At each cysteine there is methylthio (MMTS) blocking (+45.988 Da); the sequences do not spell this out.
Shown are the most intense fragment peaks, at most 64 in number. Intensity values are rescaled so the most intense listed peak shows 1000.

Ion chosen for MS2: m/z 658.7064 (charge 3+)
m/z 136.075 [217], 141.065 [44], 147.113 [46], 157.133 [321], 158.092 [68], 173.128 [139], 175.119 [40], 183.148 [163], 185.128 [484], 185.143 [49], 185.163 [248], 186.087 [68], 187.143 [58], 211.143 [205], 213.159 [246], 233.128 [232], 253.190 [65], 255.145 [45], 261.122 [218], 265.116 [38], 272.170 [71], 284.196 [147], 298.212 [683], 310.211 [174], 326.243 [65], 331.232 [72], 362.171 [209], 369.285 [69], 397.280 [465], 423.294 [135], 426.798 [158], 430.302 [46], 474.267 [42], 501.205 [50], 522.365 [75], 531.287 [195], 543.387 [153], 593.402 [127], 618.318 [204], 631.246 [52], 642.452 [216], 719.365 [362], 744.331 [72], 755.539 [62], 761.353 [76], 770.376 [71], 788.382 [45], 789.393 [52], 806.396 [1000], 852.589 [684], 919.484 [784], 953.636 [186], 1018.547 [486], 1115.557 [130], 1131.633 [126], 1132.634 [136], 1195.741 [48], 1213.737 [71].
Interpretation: NANNSFLPYTPLVLVALK, firm
Mods: none | Monoisotopic mass: 1973.0986 Da | Error: -0.6 ppm | Explained intensity: 35% | Backbone bonds with an ion: 11 of 17 | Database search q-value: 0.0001 | From protein: Protein PSP1 (PSP1, P50896) | Species: Saccharomyces cerevisiae | Neutral mass: 1973.097 Da | Residues the ladder does not order: N1-A2, N3-S5, F6-L7, P8-Y9, A16-L17
Peaks accounted for:
m/z 136.075 [217] imm(Y), 141.065 [44] n/a, 147.113 [46] y(1), 157.133 [321] n/a, 158.092 [68] a(2), 173.128 [139] n/a, 175.119 [40] n/a, 183.148 [163] n/a, 185.128 [484] n/a, 185.143 [49] n/a, 185.163 [248] n/a, 186.087 [68] b(2), 187.143 [58] n/a, 211.143 [205] n/a, 213.159 [246] n/a, 233.128 [232] n/a, 253.190 [65] n/a, 255.145 [45] n/a, 261.122 [218] n/a, 265.116 [38] n/a, 272.170 [71] n/a, 284.196 [147] internal LVA, 298.212 [683] n/a, 310.211 [174] internal PLV, 326.243 [65] internal LVL, 331.232 [72] y(3), 362.171 [209] internal PYT, 369.285 [69] n/a, 397.280 [465] internal LVAL, 423.294 [135] internal PLVL, 426.798 [158] y(8)^2, 430.302 [46] y(4), 474.267 [42] n/a, 501.205 [50] b(5), 522.365 [75] internal PLVLV, 531.287 [195] n/a, 543.387 [153] y(5), 593.402 [127] internal PLVLVA, 618.318 [204] n/a, 631.246 [52] b(6)-NH3, 642.452 [216] y(6), 719.365 [362] n/a, 744.331 [72] b(7)-NH3, 755.539 [62] y(7), 761.353 [76] b(7), 770.376 [71] n/a, 788.382 [45] n/a, 789.393 [52] n/a, 806.396 [1000] n/a, 852.589 [684] y(8), 919.484 [784] n/a, 953.636 [186] y(9), 1018.547 [486] n/a, 1115.557 [130] n/a, 1131.633 [126] n/a, 1132.634 [136] n/a, 1195.741 [48] y(11)-H2O, 1213.737 [71] y(11).

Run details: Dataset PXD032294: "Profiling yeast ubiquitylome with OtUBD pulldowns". Sample: Saccharomyces cerevisiae. Sample details: material: whole cell lysate, affinity pulldown eluate; medium: YPD; time: mid-exponential phase. Protein digestion was performed with trypsin. Mass spectrometer: Q Exactive.